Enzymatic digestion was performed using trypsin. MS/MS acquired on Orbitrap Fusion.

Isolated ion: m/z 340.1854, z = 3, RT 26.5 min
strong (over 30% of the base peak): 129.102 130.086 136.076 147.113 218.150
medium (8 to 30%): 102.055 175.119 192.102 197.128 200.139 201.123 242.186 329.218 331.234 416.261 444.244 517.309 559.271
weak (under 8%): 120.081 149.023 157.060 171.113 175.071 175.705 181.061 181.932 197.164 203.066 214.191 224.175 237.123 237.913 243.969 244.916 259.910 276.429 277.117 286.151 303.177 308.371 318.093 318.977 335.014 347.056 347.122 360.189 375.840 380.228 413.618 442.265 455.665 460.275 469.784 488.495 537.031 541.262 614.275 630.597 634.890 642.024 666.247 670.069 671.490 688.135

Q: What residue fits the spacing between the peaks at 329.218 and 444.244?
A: It works out to 115.026, which fits aspartate (D) (residue mass 115.027).

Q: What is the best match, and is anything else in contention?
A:
1. KLSDDEIAK (prob. 99%)

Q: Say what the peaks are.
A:
102.055	immonium E
129.102	y1-H2O
130.086	y1-NH3
147.113	y1
200.139	y2-H2O
201.123	y2-NH3
214.191	a2
218.150	y2
224.175	b2-H2O
242.186	b2
318.093	int SDD
329.218	b3
331.234	y3
442.265	y4-H2O
444.244	b4
460.275	y4
541.262	b5-H2O
559.271	b5

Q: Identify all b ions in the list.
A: b2, b3, b4 and b5.

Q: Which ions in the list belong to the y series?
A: y1, y2, y3 and y4.

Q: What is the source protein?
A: isocitrate lyase (CHLRE_06g282800v5, A8J244), residues 310 to 318.